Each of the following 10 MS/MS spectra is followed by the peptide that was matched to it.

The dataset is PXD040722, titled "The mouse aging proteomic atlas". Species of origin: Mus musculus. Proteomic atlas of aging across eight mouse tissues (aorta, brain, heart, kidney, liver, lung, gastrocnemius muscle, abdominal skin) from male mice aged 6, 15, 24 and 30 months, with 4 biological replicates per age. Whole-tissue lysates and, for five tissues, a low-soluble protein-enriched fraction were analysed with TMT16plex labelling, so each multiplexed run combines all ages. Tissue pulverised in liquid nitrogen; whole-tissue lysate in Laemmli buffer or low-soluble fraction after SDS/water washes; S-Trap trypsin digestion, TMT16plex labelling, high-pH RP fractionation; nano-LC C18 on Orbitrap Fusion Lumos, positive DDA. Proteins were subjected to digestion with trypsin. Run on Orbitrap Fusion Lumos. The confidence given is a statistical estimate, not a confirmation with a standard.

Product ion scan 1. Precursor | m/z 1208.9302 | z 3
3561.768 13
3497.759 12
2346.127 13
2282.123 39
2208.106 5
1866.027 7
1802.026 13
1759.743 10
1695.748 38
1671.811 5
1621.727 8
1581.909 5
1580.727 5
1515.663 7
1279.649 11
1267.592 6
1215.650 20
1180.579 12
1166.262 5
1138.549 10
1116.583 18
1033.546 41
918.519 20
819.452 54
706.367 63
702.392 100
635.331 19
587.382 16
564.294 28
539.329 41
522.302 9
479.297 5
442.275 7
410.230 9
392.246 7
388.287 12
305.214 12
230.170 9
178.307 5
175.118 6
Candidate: [+304.2071]-SGDAAIVDM[+15.9949]VPGK[+304.2071]PM[+15.9949]C[+45.9877]VESFSDYPPLGR
Estimated probability: 0.90
What each peak is: y1 (175.118) | y4 (442.275) | y5 (539.329) | y6 (702.392) | y10 (1138.549) | y11 (1267.592) | y13 (1515.663) | y15 (1759.743) | y18 (2346.127) | b1 (392.246) | b3 (564.294) | b4 (635.331) | b5 (706.367) | b6 (819.452) | b7 (918.519) | b8 (1033.546) | b9 (1180.579) | b10 (1279.649) | b13 (1866.027) | y5-NH3 (522.302) | y15-CH4SO (1695.748) | y18-CH4SO (2282.123) | b9-CH4SO (1116.583) | b10-CH4SO (1215.650) | b13-CH4SO (1802.026) | PGK[+304.2071] internal (587.382) | tag ion (305.214)

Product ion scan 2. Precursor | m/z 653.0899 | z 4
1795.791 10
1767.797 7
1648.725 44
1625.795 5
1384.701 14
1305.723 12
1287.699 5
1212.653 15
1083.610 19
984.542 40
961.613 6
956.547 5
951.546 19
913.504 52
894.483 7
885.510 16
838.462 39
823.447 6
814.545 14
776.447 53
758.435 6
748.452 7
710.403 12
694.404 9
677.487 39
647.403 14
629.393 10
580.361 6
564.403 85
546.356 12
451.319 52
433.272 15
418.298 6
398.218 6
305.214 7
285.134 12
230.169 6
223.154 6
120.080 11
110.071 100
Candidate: [+304.2071]-QLTEHAVEGDC[+45.9877]DFHILK[+304.2071]
Estimated probability: 0.90
What each peak is: y1 (451.319) | y2 (564.403) | y3 (677.487) | y4 (814.545) | y5 (961.613) | y11 (1625.795) | b1 (433.272) | b2 (546.356) | b3 (647.403) | b4 (776.447) | b5 (913.504) | b6 (984.542) | b7 (1083.610) | b8 (1212.653) | b10 (1384.701) | b12 (1648.725) | b13 (1795.791) | b3-H2O (629.393) | b4-H2O (758.435) | a4 (748.452) | a5 (885.510) | a6 (956.547) | a13 (1767.797) | FH internal (285.134) | FHI internal (398.218) | imm(H) (110.071) | imm(F) (120.080) | tag ion (305.214)

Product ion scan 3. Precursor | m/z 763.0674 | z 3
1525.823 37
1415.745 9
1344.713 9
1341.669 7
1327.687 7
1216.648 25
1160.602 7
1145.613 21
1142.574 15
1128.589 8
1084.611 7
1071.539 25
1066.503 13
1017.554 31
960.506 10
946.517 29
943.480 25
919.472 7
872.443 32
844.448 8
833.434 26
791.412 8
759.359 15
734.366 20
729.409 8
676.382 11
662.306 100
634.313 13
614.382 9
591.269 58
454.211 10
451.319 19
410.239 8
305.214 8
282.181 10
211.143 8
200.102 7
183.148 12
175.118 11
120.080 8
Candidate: [+304.2071]-C[+45.9877]HAPLAQAQALVTSELER
Estimated probability: 0.90
What each peak is: y1 (175.118) | y6 (734.366) | y7 (833.434) | y8 (946.517) | y9 (1017.554) | y10 (1145.613) | y11 (1216.648) | y12 (1344.713) | y13 (1415.745) | b1 (454.211) | b2 (591.269) | b3 (662.306) | b4 (759.359) | b5 (872.443) | b6 (943.480) | b7 (1071.539) | b8 (1142.574) | b10 (1341.669) | y10-NH3 (1128.589) | y12-NH3 (1327.687) | a3 (634.313) | a5 (844.448) | PL-CO internal (183.148) | AQ internal (200.102) | PL internal (211.143) | APL internal (282.181) | PLAQ internal (410.239) | tag ion (305.214)

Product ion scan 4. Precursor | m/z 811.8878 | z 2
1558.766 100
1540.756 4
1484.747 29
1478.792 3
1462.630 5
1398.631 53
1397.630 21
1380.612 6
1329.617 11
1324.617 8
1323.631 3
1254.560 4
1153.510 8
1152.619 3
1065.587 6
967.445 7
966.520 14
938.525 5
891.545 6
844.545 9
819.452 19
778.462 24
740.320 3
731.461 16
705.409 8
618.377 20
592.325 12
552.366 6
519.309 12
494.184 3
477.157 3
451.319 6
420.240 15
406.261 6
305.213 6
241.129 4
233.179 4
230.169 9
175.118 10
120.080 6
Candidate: [+304.2071]-TGELNFVSC[+45.9877]M[+15.9949]R
Estimated probability: 0.90
What each peak is: y1 (175.118) | b1 (406.261) | b3 (592.325) | b4 (705.409) | b5 (819.452) | b6 (966.520) | b7 (1065.587) | b8 (1152.619) | y4-CH4SO (494.184) | y6-CH4SO (740.320) | y8-CH4SO (967.445) | y10-CH4SO (1153.510) | a6 (938.525) | imm(F) (120.080) | tag ion (305.213)

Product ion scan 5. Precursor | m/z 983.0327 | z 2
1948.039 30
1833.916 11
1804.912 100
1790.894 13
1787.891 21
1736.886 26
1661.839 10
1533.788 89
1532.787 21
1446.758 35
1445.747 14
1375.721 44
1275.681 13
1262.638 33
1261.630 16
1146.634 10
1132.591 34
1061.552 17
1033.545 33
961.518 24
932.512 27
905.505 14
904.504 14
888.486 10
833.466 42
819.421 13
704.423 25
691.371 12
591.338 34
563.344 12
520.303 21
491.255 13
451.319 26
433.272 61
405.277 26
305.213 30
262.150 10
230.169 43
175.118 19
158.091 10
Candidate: (+304.21)-QSALEAELQTVQTSR
Estimated probability: 0.99
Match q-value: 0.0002
What each peak is: y1 (175.118) | y2 (262.150) | y4 (491.255) | y6 (691.371) | y7 (819.421) | y8 (932.512) | y9 (1061.552) | y10 (1132.591) | y11 (1261.630) | y13 (1445.747) | y14 (1532.787) | b1 (433.272) | b2 (520.303) | b3 (591.338) | b4 (704.423) | b5 (833.466) | b6 (904.504) | b7 (1033.545) | b8 (1146.634) | b10 (1375.721) | y1-NH3 (158.091) | a1 (405.277) | a3 (563.344) | tag ion (305.213) | b6 iso1 (905.505)

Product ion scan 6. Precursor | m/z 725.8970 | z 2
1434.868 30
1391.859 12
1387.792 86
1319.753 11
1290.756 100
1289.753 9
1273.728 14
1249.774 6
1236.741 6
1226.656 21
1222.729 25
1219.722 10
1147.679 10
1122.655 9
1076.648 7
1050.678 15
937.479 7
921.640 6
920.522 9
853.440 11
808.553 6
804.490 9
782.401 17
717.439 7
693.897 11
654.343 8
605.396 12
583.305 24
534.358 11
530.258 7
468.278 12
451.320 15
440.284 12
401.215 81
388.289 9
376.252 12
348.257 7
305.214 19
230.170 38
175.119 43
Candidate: (+304.21)-YDAQAM(+15.99)K(+304.21)
Estimated probability: 0.90
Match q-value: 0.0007
What each peak is: y1 (451.320) | b1 (468.278) | b2 (583.305) | b3 (654.343) | b4 (782.401) | b5 (853.440) | y2-CH4SO (534.358) | y3-CH4SO (605.396) | y5-CH4SO (804.490) | a1 (440.284) | prec-CH4SO++ (693.897) | tag ion (305.214)

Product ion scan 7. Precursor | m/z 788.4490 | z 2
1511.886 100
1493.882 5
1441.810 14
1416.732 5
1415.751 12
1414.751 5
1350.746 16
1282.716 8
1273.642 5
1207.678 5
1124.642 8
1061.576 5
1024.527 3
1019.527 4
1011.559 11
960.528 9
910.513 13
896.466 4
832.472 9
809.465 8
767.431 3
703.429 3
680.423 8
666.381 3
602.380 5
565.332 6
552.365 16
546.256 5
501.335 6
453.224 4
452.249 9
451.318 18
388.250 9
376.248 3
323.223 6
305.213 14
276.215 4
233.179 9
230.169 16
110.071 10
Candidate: (+304.21)-M(+15.99)LTTEQTK(+304.21)
Estimated probability: 0.99
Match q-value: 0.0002
What each peak is: y1 (451.318) | y2 (552.365) | y3 (680.423) | y4 (809.465) | y5 (910.513) | y6 (1011.559) | y7 (1124.642) | b1 (452.249) | b2 (565.332) | b3 (666.381) | b4 (767.431) | b5 (896.466) | b6 (1024.527) | b2-CH4SO (501.335) | b3-CH4SO (602.380) | b4-CH4SO (703.429) | b5-CH4SO (832.472) | b6-CH4SO (960.528) | b7-CH4SO (1061.576) | tag ion (305.213)

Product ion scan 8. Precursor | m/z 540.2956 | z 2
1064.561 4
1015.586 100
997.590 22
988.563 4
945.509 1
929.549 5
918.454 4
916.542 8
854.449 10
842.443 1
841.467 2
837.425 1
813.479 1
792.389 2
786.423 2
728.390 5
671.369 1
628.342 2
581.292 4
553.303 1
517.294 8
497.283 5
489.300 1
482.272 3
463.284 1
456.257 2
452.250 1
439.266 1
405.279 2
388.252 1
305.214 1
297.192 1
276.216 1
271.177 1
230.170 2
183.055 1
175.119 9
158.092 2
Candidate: (+304.21)-M(+15.99)EPGGLR
Estimated probability: 0.90
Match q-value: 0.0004
What each peak is: y1 (175.119) | y6 (628.342) | b1 (452.250) | b2 (581.292) | b5 (792.389) | y1-NH3 (158.092) | y2-NH3 (271.177) | y5-NH3 (482.272) | b2-CH4SO (517.294) | b4-CH4SO (671.369) | b5-CH4SO (728.390) | a2 (553.303) | tag ion (305.214)

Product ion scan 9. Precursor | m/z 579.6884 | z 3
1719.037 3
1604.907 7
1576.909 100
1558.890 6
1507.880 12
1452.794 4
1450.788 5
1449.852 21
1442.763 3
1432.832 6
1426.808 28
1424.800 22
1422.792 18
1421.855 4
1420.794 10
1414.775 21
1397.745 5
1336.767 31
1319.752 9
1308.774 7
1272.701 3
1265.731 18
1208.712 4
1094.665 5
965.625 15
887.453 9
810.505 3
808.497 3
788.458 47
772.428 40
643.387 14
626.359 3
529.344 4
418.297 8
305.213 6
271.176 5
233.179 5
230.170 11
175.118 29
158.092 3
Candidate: (+304.21)-LK(+304.21)DENGALIR
Estimated probability: 0.99
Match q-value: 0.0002
What each peak is: y1 (175.118) | y5 (529.344) | y6 (643.387) | y7 (772.428) | y8 (887.453) | y9 (1319.752) | b1 (418.297) | b3 (965.625) | b4 (1094.665) | b5 (1208.712) | b6 (1265.731) | b7 (1336.767) | b8 (1449.852) | y1-NH3 (158.092) | y2-NH3 (271.176) | y6-NH3 (626.359) | b8-NH3 (1432.832) | a7 (1308.774) | a8 (1421.855) | tag ion (305.213)

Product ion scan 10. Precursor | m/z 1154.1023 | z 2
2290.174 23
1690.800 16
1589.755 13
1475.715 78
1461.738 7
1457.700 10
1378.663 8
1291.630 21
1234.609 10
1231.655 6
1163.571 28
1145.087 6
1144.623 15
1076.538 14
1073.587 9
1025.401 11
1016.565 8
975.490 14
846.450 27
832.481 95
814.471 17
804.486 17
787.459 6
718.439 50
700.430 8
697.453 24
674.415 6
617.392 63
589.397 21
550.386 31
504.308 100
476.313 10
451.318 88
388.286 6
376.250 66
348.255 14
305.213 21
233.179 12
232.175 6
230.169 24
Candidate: [+304.2071]-AQITNPSGASTEC[+45.9877]FVK[+304.2071]
Estimated probability: 0.90
What each peak is: y1 (451.318) | y2 (550.386) | y3 (697.453) | y4 (846.450) | y5 (975.490) | y6 (1076.538) | y7 (1163.571) | y8 (1234.609) | y9 (1291.630) | y10 (1378.663) | y11 (1475.715) | y12 (1589.755) | y13 (1690.800) | b1 (376.250) | b2 (504.308) | b3 (617.392) | b4 (718.439) | b5 (832.481) | b7 (1016.565) | b8 (1073.587) | b9 (1144.623) | b10 (1231.655) | b12 (1461.738) | y11-H2O (1457.700) | b4-H2O (700.430) | b5-H2O (814.471) | a1 (348.255) | a2 (476.313) | a3 (589.397) | a5 (804.486) | prec-H2O++ (1145.087) | tag ion (305.213)